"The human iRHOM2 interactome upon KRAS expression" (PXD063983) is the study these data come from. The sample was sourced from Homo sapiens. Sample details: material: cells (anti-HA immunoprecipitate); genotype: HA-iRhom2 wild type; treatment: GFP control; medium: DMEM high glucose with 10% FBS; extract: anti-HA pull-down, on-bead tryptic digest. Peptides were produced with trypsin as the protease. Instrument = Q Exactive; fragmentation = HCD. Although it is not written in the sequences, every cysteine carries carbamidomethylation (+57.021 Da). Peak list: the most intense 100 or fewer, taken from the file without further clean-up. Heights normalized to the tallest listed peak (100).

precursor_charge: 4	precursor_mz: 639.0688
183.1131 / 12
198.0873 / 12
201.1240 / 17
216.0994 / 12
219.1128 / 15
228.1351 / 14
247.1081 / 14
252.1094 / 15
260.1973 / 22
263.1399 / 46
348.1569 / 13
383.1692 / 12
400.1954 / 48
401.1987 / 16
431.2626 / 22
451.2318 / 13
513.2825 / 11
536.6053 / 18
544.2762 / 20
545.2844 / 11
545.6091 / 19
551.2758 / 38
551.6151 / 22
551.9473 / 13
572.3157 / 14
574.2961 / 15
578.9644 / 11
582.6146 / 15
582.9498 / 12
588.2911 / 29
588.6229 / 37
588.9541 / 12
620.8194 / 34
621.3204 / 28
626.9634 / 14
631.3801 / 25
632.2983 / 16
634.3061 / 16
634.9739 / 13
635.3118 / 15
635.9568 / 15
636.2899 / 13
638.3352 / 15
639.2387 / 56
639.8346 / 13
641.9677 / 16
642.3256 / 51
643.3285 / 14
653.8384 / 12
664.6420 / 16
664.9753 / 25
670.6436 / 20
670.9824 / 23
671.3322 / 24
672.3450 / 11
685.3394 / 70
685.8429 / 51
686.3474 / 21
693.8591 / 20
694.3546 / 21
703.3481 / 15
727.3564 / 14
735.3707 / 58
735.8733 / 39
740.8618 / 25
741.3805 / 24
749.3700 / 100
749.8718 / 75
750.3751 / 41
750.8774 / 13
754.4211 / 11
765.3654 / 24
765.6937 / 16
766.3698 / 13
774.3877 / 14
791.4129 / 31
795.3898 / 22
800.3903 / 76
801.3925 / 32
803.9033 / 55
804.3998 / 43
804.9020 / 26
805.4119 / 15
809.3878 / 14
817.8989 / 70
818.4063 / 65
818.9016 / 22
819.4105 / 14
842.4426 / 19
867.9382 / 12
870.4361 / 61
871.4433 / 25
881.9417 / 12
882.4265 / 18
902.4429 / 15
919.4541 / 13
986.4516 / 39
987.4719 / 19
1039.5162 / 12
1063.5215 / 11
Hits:
1. RQDLEVEVRDEQHQCSLGNLK - 99%
Calculated monoisotopic mass: 2552.2401 Da; Intensity explained: 54%; Bond coverage: 15 of 20; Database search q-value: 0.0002; Neutral mass: 2552.246 Da; Stretches of unproven order: R1-D3, V8-D10, L20-K21
Ion assignments: 260.20 -> y2; 431.26 -> y4; 631.38 -> y6; 791.41 -> y7; 919.45 -> y8; 400.20 -> b3; 513.28 -> b4; 642.33 -> b5; 741.38 -> b6; 870.44 -> b7; 620.82 -> b10++; 685.34 -> b11++; 749.37 -> b12++; 817.90 -> b13++; 545.61 -> b13+++; 881.94 -> b14++; 588.29 -> b14+++; 670.64 -> b16+++; 727.36 -> b18+++; 765.37 -> b19+++; 774.39 -> y7-NH3; 902.44 -> y8-NH3; 451.23 -> y8-H2O++; 1039.52 -> y9-NH3; 383.17 -> b3-NH3; 740.86 -> b12-NH3++; 809.39 -> b13-NH3++; 842.44 -> a7; 183.11 -> internal SL-H2O; 201.12 -> internal SL; 228.14 -> internal NL; 401.20 -> b3 M+1; 588.62 -> b14+++ M+1; 588.95 -> b14+++ M+2; 621.32 -> b10++ M+1; 643.33 -> b5 M+1; 670.98 -> b16+++ M+1; 685.84 -> b11++ M+1; 686.35 -> b11++ M+2; 749.87 -> b12++ M+1; 750.38 -> b12++ M+2; 750.88 -> b12++ M+3; 765.69 -> b19+++ M+1; 818.41 -> b13++ M+1; 818.90 -> b13++ M+2; 819.41 -> b13++ M+3; 871.44 -> b7 M+1